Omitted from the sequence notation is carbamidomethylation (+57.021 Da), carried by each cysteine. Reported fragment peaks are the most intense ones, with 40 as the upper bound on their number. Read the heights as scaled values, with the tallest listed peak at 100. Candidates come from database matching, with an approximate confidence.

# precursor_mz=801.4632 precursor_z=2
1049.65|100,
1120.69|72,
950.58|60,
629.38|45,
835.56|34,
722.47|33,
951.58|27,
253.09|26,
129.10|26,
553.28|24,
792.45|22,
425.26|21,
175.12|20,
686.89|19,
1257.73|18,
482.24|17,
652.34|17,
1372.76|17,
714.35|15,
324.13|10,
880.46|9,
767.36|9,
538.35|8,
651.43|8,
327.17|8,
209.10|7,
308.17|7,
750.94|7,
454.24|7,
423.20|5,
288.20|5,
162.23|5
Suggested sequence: TKDHAVDIALLHLR - near certain
Modifications: none | Mass error: +4.3 ppm | Backbone bonds with an ion: 13 of 13 | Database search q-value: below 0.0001 | Protein match: Acetyltransferase, GNAT family (BruAb1_1881, Q57AZ1) | Neutral mass: 1600.912 Da | Order not shown by the fragments: none
Fragment ions:
1049.65  y9
1120.69  y10
950.58  y8
629.38  y11 2+
835.56  y7
722.47  y6
253.09  int DH
553.28  b5
792.45  precursor-H2O 2+
425.26  y3
175.12  y1
686.89  y12 2+
1257.73  y11
482.24  b4
652.34  b6
1372.76  y12
324.13  int DHA
880.46  b8
767.36  b7
538.35  y4
651.43  y5
327.17  b3-H2O
209.10  int HA
308.17  int HAV
750.94  y13 2+
454.24  a4
423.20  int DHAV
288.20  y2

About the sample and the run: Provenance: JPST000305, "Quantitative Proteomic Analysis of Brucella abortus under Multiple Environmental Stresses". The sample analysed here came from Brucella abortus. Sample conditions: strain: 104-M; material: cells. Digestion: trypsin. Spectra from Q Exactive.